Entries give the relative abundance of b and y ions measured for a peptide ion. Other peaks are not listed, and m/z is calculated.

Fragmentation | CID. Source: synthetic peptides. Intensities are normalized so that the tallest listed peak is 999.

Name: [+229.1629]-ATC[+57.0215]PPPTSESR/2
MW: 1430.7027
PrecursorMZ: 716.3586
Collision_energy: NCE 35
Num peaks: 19
262.151 210 y2
301.207 240 b1
402.255 130 b2
478.226 40 y4
562.286 689 b3
566.259 20 y10(2+)
579.273 50 y5
659.338 140 b4
676.326 120 y6
756.391 60 b5
773.379 220 y7
853.444 50 b6
870.432 999 y8
954.492 120 b7
1030.462 220 y9
1041.524 40 b8
1131.510 290 y10
1170.566 310 b9
1257.598 60 b10

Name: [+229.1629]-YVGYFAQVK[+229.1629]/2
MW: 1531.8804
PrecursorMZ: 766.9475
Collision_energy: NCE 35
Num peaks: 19
337.724 10 y4(2+)
376.276 569 y1
393.234 739 b1
475.344 390 y2
492.302 500 b2
492.789 80 y6(2+)
521.300 20 y7(2+)
549.323 340 b3
603.403 300 y3
674.440 639 y4
712.387 589 b4
821.508 549 y5
859.455 450 b5
930.492 350 b6
984.572 290 y6
1041.593 999 y7
1058.551 450 b7
1140.661 649 y8
1157.619 320 b8

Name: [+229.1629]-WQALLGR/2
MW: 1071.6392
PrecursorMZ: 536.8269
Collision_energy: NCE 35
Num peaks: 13
175.119 473 y1
229.658 710 y4(2+)
232.140 53 y2
345.224 105 y3
416.250 342 b1
458.309 131 y4
529.346 263 y5
544.308 210 b2
615.345 579 b3
657.404 579 y6
728.429 999 b4
841.513 710 b5
898.535 762 b6

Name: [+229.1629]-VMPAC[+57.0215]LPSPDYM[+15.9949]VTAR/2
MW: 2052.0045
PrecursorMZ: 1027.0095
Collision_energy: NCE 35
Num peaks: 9
329.239 500 b1
460.279 749 b2
756.371 749 y6
788.400 500 b5
797.374 250 y14(2+)
901.484 999 b6
1152.535 749 y10
1297.648 749 b10
1593.740 749 y14

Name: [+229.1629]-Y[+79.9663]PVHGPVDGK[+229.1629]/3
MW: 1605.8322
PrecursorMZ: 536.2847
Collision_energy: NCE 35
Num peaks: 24
274.666 10 y3(2+)
324.200 30 y4(2+)
372.726 280 y5(2+)
376.276 270 y1
401.237 330 y6(2+)
403.694 639 b4(2+)
432.204 629 b5(2+)
433.297 999 y2
469.766 270 y7(2+)
473.200 180 b1
480.731 100 b6(2+)
519.301 849 y8(2+)
530.265 669 b7(2+)
548.324 779 y3
567.827 40 y9(2+)
570.253 30 b2
587.778 649 b8(2+)
616.289 50 b9(2+)
647.393 130 y4
669.321 549 b3
744.445 460 y5
801.467 599 y6
806.380 559 b4
863.401 170 b5

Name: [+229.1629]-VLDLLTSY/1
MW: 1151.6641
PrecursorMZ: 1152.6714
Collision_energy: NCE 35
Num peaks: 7
329.239 30 b1
442.323 90 b2
557.350 959 b3
670.434 709 b4
783.518 999 b5
884.565 649 b6
971.597 360 b7

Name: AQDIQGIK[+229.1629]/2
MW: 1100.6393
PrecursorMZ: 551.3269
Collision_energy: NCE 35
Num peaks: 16
200.103 70 b2
315.130 270 b3
337.724 30 y4(2+)
376.276 999 y1
394.266 10 y5(2+)
428.214 280 b4
451.779 30 y6(2+)
489.360 150 y2
515.808 80 y7(2+)
546.381 370 y3
556.273 10 b5
613.294 70 b6
674.440 699 y4
726.378 370 b7
787.524 100 y5
902.551 190 y6

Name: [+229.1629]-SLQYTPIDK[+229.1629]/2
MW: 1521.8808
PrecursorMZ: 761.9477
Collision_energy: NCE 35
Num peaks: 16
317.202 120 b1
376.276 999 y1
430.286 170 b2
491.303 130 y2
558.345 390 b3
604.387 120 y3
701.440 809 y4
721.408 390 b4
802.487 300 y5
822.456 579 b5
919.509 110 b6
965.551 280 y6
1032.593 80 b7
1093.609 100 y7
1147.620 759 b8
1206.693 80 y8

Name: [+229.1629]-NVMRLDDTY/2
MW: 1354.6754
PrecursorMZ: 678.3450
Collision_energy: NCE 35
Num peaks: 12
344.213 40 b1
365.715 50 b4(2+)
422.257 20 b5(2+)
443.282 50 b2
479.771 310 b6(2+)
537.284 999 b7(2+)
574.322 60 b3
587.808 180 b8(2+)
626.267 10 y5
730.423 10 b4
913.408 30 y7
1012.477 10 y8

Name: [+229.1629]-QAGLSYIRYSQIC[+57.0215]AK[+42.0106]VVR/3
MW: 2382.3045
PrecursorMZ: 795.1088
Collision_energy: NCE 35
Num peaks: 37
358.229 70 b1
373.256 10 y3
387.718 10 y6(2+)
429.266 40 b2
444.260 20 y7(2+)
486.287 40 b3
508.289 20 y8(2+)
543.361 30 y4
551.805 20 y9(2+)
559.830 50 b8(2+)
599.371 70 b4
614.398 60 y5
633.337 30 y10(2+)
641.361 40 b9(2+)
684.877 50 b10(2+)
686.403 130 b5
711.388 50 y11(2+)
748.907 90 b11(2+)
767.930 200 y12(2+)
774.429 999 y6
805.449 50 b12(2+)
849.467 90 b6
885.464 80 b13(2+)
887.513 100 y7
892.977 50 y14(2+)
920.982 70 b14(2+)
949.519 50 y15(2+)
962.551 70 b7
978.030 180 y16(2+)
1006.035 170 b15(2+)
1013.549 320 y17(2+)
1015.572 70 y8
1055.569 130 b16(2+)
1102.604 100 y9
1105.104 150 b17(2+)
1118.652 10 b8
1265.667 70 y10

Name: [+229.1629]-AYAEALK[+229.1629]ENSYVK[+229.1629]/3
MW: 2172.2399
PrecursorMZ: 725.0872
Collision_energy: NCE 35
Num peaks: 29
301.207 260 b1
376.276 599 y1
464.271 300 b2
475.344 370 y2
535.308 210 b3
603.368 380 b7(2+)
638.407 260 y3
663.395 420 y7(2+)
664.350 589 b4
667.890 799 b8(2+)
724.911 20 b9(2+)
735.387 260 b5
755.456 719 y9(2+)
768.427 410 b10(2+)
819.977 400 y10(2+)
839.482 470 y5
848.472 230 b6
849.959 400 b11(2+)
855.496 300 y11(2+)
899.493 679 b12(2+)
937.027 999 y12(2+)
968.525 310 y6
1205.729 20 b7
1325.783 40 y7
1334.772 60 b8
1438.867 10 y8
1448.815 20 b9
1535.847 10 b10
1698.910 20 b11

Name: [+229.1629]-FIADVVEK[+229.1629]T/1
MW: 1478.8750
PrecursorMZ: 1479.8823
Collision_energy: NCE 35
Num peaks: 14
477.323 70 y2
490.323 30 b2
561.360 30 b3
606.366 80 y3
676.387 390 b4
705.434 80 y4
775.455 210 b5
804.503 250 y5
874.524 230 b6
919.530 80 y6
990.567 80 y7
1003.566 280 b7
1103.651 80 y8
1360.824 999 b8

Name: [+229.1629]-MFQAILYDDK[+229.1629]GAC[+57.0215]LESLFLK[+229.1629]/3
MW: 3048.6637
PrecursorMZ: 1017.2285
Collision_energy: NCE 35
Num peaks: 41
361.211 59 b1
376.276 200 y1
483.297 12 y6(2+)
489.360 106 y2
508.279 82 b2
539.839 12 y7(2+)
636.338 259 b3
655.373 24 y9(2+)
683.884 35 y10(2+)
707.375 212 b4
749.512 71 y4
820.459 259 b5
836.544 212 y5
842.463 176 b10(2+)
862.513 999 y11(2+)
870.973 94 b11(2+)
906.492 200 b12(2+)
920.026 388 y12(2+)
933.543 223 b6
965.587 176 y6
977.540 223 y13(2+)
986.507 435 b13(2+)
1043.049 35 b14(2+)
1059.071 106 y14(2+)
1078.671 82 y7
1096.606 94 b7
1107.571 259 b15(2+)
1115.613 282 y15(2+)
1151.087 59 b16(2+)
1172.155 165 y16(2+)
1207.629 294 b17(2+)
1211.633 247 b8
1238.702 106 y8
1271.703 106 y18(2+)
1281.163 176 b18(2+)
1309.739 47 y9
1326.660 282 b9
1337.705 200 b19(2+)
1345.237 106 y19(2+)
1366.760 106 y10
1724.018 12 y11

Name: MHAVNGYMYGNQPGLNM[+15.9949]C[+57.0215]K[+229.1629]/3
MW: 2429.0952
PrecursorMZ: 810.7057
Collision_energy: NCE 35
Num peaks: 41
305.642 10 b6(2+)
342.175 10 y3(2+)
376.276 100 y1
399.196 20 y4(2+)
455.738 20 y5(2+)
484.249 10 y6(2+)
532.775 999 y7(2+)
534.226 200 b9(2+)
536.306 150 y2
553.255 40 b5
562.736 20 b10(2+)
596.804 50 y8(2+)
610.277 20 b6
619.758 130 b11(2+)
653.826 10 y9(2+)
682.337 70 y10(2+)
683.342 859 y3
732.313 100 b13(2+)
760.824 190 b14(2+)
763.868 70 y11(2+)
773.340 60 b7
797.385 270 y4
817.366 30 b15(2+)
829.389 30 y12(2+)
874.388 160 b16(2+)
910.469 80 y5
947.905 70 b17(2+)
967.490 100 y6
996.452 20 y15(2+)
1027.921 20 b18(2+)
1064.543 819 y7
1067.444 90 b9
1081.505 30 y17(2+)
1124.465 20 b10
1150.035 10 y18(2+)
1192.602 30 y8
1238.508 80 b11
1306.645 10 y9
1363.666 10 y10
1366.567 260 b12
1463.620 20 b13